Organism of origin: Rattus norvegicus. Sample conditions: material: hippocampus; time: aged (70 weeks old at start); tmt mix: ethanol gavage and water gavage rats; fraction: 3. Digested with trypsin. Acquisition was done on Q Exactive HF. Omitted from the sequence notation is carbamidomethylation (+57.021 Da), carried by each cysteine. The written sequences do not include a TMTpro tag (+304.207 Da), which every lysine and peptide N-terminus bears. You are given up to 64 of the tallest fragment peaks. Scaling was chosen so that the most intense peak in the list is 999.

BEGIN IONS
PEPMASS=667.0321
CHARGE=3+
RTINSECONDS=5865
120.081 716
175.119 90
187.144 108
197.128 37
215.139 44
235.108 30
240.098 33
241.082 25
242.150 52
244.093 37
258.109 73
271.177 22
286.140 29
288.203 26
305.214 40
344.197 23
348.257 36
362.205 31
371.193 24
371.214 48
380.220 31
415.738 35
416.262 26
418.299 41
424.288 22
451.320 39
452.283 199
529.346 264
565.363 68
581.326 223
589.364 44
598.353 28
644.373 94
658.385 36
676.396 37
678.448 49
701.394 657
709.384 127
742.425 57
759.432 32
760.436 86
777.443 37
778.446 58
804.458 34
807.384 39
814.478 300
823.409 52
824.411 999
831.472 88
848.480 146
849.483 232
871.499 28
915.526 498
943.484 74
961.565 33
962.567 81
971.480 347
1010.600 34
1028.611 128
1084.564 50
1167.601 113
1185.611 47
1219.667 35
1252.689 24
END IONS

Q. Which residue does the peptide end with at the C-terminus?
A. R = arginine.

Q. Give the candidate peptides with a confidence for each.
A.
#1 FEQDFLTIGDLQLR - near certain, 99%

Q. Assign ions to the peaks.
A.
mz,ion
175.119,y1
288.203,y2
416.262,y3
529.346,y4
644.373,y5
701.394,y6
814.478,y7
915.526,y8
1028.611,y9
452.283,b1
581.326,b2
709.384,b3
824.411,b4
971.480,b5
1084.564,b6
1185.611,b7
271.177,y2-NH3
1010.600,y9-H2O
807.384,b4-NH3
1167.601,b7-H2O
424.288,a1
943.484,a5
187.144,internal LT-CO
197.128,internal LT-H2O
215.139,internal LT
240.098,internal EQ-H2O
242.150,internal LQ
244.093,internal QD
258.109,internal EQ
286.140,internal IGD
344.197,internal FLT-H2O
362.205,internal FLT
120.081,immonium F
305.214,whole tag

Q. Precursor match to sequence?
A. The theoretical m/z is 667.0322, which gives an error of -0.1 ppm.

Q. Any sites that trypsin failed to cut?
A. Zero.

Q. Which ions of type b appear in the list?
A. b1, b2, b3, b4, b5, b6 and b7.